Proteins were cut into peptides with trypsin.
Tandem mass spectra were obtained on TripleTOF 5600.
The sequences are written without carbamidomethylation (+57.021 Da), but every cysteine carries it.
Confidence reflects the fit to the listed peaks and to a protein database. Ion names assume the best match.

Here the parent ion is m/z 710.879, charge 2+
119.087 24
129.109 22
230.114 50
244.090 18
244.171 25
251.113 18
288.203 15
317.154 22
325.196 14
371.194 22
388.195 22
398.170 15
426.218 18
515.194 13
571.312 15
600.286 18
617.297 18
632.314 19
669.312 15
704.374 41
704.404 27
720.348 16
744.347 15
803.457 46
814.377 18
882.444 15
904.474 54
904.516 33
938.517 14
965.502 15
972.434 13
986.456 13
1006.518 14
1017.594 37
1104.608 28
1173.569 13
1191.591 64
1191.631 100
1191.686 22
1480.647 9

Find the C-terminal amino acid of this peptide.
Arginine (R).

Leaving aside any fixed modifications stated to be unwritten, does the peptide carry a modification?
No, nothing to report.

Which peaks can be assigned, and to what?
b2 230.114
y6 704.404
y7 803.457
y8 904.516
y9 1017.594
y10 1104.608

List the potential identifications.
1. TQSSLTVSEVLTR	99%

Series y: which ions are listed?
y6, y7, y8, y9 and y10.

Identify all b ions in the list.
b2.

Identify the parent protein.
Leucine zipper protein 1 (LUZP1, Q86V48), residues 993 to 1005.